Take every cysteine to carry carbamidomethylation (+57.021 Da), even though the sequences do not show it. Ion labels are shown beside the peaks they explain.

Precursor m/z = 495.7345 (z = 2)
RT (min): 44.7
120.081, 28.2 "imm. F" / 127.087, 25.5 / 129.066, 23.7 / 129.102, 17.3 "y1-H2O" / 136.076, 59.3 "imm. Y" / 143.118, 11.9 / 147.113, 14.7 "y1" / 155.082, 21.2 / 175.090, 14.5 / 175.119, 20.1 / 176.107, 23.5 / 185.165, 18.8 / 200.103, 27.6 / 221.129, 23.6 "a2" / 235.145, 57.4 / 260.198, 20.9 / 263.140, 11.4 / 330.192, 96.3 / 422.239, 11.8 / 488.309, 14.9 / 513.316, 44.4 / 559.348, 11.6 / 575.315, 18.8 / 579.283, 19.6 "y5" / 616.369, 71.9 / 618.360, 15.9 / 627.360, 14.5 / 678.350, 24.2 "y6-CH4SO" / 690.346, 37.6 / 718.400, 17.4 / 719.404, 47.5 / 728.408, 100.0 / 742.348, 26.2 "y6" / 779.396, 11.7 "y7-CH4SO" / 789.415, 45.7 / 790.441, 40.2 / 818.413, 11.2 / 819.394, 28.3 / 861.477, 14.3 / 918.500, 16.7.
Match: FTYGVM(+15.99)EK
How sure: 90%
Modified residues: oxidation on M6; Elemental formula: C45H67N9O14S; Calculated mass: 989.4528 Da; Precursor mass error: +1.6 ppm; Cleavages seen: 3 of 7; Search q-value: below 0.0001; Protein match: Small ribosomal subunit protein uS4 (rpsD, P9WH35); Location: 58-65; Order not shown by the fragments: F1-T2, G4-E7

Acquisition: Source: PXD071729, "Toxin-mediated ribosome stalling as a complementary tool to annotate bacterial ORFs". The sample is from Mycobacterium tuberculosis H37Rv. Cleaved with trypsin. Mass spectrometer used: Orbitrap Eclipse.